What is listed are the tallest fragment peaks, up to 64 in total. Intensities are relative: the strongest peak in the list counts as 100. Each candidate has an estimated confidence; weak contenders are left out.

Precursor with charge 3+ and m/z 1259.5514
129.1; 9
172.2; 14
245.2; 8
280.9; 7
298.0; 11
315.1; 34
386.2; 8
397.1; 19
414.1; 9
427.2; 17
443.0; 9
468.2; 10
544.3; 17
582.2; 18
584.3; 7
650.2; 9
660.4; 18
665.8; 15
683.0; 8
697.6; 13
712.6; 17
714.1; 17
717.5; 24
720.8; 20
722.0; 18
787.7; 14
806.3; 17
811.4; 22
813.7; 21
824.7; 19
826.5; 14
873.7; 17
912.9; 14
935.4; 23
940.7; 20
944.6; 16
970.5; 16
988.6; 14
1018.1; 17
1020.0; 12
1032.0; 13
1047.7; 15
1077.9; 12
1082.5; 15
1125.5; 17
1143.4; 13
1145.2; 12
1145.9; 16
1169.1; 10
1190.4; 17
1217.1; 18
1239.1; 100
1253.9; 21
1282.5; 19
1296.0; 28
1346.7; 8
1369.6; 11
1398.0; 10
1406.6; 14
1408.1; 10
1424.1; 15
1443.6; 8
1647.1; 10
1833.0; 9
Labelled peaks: a2 = 172.2; b3-17 = 298.0; b3 = 315.1; a4 = 386.2; b4-17 = 397.1; b4 = 414.1; b5-17 or y8^2+ = 468.2; b6-18 = 582.2; y12^2+ or y6-17 = 660.4; y19-18^3+ = 683.0; y7 = 806.3; y23^3+ = 826.5; y8 = 935.4; y21-18^2+ = 1145.9; y22^2+ = 1190.4; y34^3+ = 1217.1; y23^2+ = 1239.1; parent-18^3+ = 1253.9; b12-18 = 1282.5; y24^2+ = 1296.0; a13 = 1369.6; y13 = 1406.6; y30^2+ = 1647.1
Possible peptides: {"QADVADQQTTELPAEN[+0.9840]GETENQSPASEEEKEAKSD": "likely", "QADVADQQTTELPAENGETEN[+0.9840]QSPASEEEKEAKSD": "long shot"}
The fragments leave the site open.
Measured neutral mass: 3775.632 Da

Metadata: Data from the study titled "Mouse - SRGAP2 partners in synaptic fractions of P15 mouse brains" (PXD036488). The biological material was derived from Mus musculus. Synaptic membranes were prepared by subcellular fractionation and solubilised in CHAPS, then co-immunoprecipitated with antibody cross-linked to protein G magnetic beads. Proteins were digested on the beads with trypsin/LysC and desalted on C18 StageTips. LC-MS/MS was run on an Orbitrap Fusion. Sample conditions: strain: Swiss; material: brain synaptic membrane fraction; time: postnatal day 15; extract: co-immunoprecipitation, on-bead tryptic digest. The proteins were cleaved with trypsin. The fragmentation method was HCD, and the measurements were made on Orbitrap Fusion. Fragment tolerance: 0.5 m/z.